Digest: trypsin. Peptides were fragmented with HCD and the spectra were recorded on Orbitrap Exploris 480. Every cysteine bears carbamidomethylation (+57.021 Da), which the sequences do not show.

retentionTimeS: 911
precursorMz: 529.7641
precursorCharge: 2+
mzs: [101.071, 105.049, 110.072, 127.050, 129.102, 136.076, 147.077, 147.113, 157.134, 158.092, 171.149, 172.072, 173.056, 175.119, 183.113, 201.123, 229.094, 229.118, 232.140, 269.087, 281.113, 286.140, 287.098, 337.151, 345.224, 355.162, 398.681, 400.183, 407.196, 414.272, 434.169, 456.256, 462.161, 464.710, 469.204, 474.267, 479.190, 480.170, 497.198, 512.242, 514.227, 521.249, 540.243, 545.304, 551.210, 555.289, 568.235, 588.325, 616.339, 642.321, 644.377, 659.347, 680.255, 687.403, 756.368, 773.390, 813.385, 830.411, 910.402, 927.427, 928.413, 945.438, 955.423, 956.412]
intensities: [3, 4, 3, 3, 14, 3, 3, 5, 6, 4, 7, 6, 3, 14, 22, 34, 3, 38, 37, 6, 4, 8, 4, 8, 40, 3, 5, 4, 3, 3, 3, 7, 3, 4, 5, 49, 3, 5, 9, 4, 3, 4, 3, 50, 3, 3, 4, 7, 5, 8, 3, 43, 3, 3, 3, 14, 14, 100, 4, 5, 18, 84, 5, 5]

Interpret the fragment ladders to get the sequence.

The precursor sits at m/z 529.7641 with charge 2+, so the neutral mass is 1057.514 Da.

y ladder, read from the C-terminal end, beginning with water plus a proton (19.018):
y1 175.119: +156.101 = R
y2 232.140: +57.021 = G
y3 345.224: +113.084 = L/I
y4 474.267: +129.043 = E
y5 545.304: +71.037 = A
y6 659.347: +114.043 = N
y7 773.390: +114.043 = N
y8 830.411: +57.021 = G
y9 945.438: +115.027 = D
From: last y ion; to: whole peptide (MH+); difference: 113.08 = L/I

Start at 1.007 (a proton) and follow the b series from the N-terminus:
b2 229.118: +228.111 = a gap, perhaps D + L/I, or E + V, or M + P
b3 286.140: +57.022 = G
b4 400.183: +114.043 = N
b5 514.227: +114.044 = N

Match: LDGNNAELGR, calculated mass 1057.515 Da. The mass differences alone cannot distinguish L from I.

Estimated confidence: 99%
Peak identities: 175.119 = y1+ | 232.140 = y2+ | 345.224 = y3+ | 474.267 = y4+ | 545.304 = y5+ | 659.347 = y6+ | 773.390 = y7+ | 830.411 = y8+ | 945.438 = y9+ | 229.118 = b2+ | 286.140 = b3+ | 400.183 = b4+ | 514.227 = b5+ | 158.092 = y1-NH3+ | 456.256 = y4-H2O+ | 642.321 = y6-NH3+ | 756.368 = y7-NH3+ | 813.385 = y8-NH3+ | 407.196 = y8-NH3++ | 927.427 = y9-H2O+ | 928.413 = y9-NH3+ | 464.710 = y9-NH3++ | 497.198 = b5-NH3+ | 568.235 = b6-NH3+ | 201.123 = a2+ | 521.249 = precursor-NH3++ | 172.072 = GN internal | 173.056 = DG internal | 229.094 = NN internal | 287.098 = DGN internal